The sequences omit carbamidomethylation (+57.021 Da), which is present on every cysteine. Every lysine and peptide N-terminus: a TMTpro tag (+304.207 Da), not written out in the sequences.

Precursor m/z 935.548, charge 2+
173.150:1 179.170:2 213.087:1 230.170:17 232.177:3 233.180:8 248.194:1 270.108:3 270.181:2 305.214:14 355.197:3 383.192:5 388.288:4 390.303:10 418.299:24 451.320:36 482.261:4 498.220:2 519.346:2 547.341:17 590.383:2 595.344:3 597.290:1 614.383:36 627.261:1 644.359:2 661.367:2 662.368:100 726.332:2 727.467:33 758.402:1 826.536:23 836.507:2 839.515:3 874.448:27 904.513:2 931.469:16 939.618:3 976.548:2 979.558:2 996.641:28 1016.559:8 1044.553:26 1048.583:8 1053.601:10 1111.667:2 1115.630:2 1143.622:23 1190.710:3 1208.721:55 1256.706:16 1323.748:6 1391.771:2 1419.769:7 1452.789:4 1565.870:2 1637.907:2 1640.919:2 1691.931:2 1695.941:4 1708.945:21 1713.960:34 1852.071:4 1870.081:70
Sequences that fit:
  LEDPDGIVLYK - high, 99%
Molecular formula: C74[13C]14H142N14[15N]4O25; Monoisotopic mass: 1869.0745 Da; Explained intensity: 80%; Source protein: Transmembrane emp24 domain-containing protein 7 (LOC103061547, A0A9F2RAS3); Location: 75-85; Organism: Python bivittatus; Residues whose order the peaks leave open: none
Peak annotations: 451.320 -> y1 +K | 614.383 -> y2 +Y | 727.467 -> y3 +L | 826.536 -> y4 +V | 939.618 -> y5 +I | 996.641 -> y6 +G | 1111.667 -> y7 +D | 1208.721 -> y8 +P | 1323.748 -> y9 +D | 1452.789 -> y10 +E | 418.299 -> b1 +L | 547.341 -> b2 +E | 662.368 -> b3 +D | 874.448 -> b5 +PD | 931.469 -> b6 +G | 1044.553 -> b7 +I | 1143.622 -> b8 +V | 1256.706 -> b9 +L | 1419.769 -> b10 +Y | 1190.710 -> y8-H2O | 644.359 -> b3-H2O | 390.303 -> a1 | 519.346 -> a2 | 1016.559 -> a7 | 1115.630 -> a8 | 1391.771 -> a10 | 1870.081 -> parent | 213.087 -> internal DP | 270.108 -> internal PDG | 270.181 -> internal GIV | 383.192 -> internal PDGI | 482.261 -> internal PDGIV | 595.344 -> internal PDGIVL | 305.214 -> tag ion

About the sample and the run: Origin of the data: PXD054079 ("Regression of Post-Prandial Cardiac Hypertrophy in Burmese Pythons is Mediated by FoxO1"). The sample comes from Python bivittatus. Recorded for this sample: material: heart ventricle tissue; mixed: pooled feeding timepoints (TMT multiplex). Proteins were digested with trypsin. Acquisition instrument: Q Exactive HF-X. Note that fragments of known charge are reported as if singly charged.